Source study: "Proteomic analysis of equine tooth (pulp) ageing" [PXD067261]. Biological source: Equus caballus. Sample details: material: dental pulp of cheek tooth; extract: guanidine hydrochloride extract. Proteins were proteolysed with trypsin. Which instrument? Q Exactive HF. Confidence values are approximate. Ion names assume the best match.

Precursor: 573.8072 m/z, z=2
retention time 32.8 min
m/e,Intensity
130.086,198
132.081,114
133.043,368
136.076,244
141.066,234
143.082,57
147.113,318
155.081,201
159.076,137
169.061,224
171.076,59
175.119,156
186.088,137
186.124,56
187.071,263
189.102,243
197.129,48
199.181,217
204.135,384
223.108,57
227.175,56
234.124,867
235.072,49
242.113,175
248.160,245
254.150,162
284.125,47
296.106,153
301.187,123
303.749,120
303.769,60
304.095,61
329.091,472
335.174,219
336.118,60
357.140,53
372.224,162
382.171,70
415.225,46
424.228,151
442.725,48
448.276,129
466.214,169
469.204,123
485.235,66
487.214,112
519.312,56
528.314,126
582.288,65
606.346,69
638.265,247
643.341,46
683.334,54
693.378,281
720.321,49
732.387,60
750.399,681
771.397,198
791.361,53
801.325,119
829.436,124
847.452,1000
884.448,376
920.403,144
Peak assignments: 130.086 -> y(1)-17 | 147.113 -> y(1) | 159.076 -> a(2) | 169.061 -> b(2)-18 | 187.071 -> b(2) | 242.113 -> int. PGS | 248.160 -> y(2) | 415.225 -> y(9)-18^2+ | 424.228 -> y(9)^2+ | 448.276 -> y(4) | 487.214 -> int. PGSSAS | 519.312 -> y(5) | 606.346 -> y(6) | 693.378 -> y(7) | 732.387 -> y(8)-18 | 750.399 -> y(8) | 829.436 -> y(9)-18 | 847.452 -> y(9)
Candidates, best first:
- ADLPGSSASLTK (confidence 99%)
Formula: C48H83N13O19
Calculated mass: 1145.5928 Da
Explained intensity: 37%
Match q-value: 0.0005
Another precursor seems to contribute: EGC(cam)YGDMMGK (2+, m/z 574.21): 204.135 -> y(2) | 335.174 -> y(3) | 466.214 -> y(4) | 638.265 -> y(6) | 801.325 -> y(7)